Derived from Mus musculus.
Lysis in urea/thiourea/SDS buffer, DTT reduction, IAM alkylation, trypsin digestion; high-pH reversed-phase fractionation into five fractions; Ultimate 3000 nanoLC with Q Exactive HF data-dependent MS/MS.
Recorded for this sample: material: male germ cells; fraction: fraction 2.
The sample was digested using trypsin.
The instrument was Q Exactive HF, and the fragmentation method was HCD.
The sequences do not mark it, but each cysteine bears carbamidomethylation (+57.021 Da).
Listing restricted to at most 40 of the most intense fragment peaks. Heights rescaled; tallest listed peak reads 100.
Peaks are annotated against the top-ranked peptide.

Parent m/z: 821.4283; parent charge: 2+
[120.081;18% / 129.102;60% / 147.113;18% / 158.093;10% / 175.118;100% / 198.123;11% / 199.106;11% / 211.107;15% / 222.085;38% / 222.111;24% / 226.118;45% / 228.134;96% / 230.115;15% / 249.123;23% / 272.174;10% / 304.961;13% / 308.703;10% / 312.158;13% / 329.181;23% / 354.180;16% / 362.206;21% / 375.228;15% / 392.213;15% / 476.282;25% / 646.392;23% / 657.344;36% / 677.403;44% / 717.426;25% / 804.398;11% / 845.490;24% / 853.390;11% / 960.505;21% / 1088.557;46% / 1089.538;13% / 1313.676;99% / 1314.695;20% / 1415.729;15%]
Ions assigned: y1 +R (175.118); y3 +SI (375.228); y4 +T (476.282); y6 +GI (646.392); y7 +A (717.426); y8 +Q (845.490); y9 +D (960.505); y10 +Q (1088.557); y12 +PQ (1313.676); y12++ (657.344); b2 +VQ (228.134); b3 +T (329.181); y1-NH3 (158.093); b2-NH3 (211.107); b3-NH3 (312.158); internal-PQ-CO (198.123); internal-TP (199.106); internal-PQ (226.118); internal-QT (230.115); internal-PQQ (354.180)
Peptide call: VQTPQQDQAGITSIR (99%)
Modifications: none
Chemical formula: C68H116N22O25
Cleavages seen: 10 of 14
Species: Mus musculus
Observed mass: 1640.842 Da
Order not fixed by the main ion series: V1-Q2, P4-Q5, G10-I11, S13-I14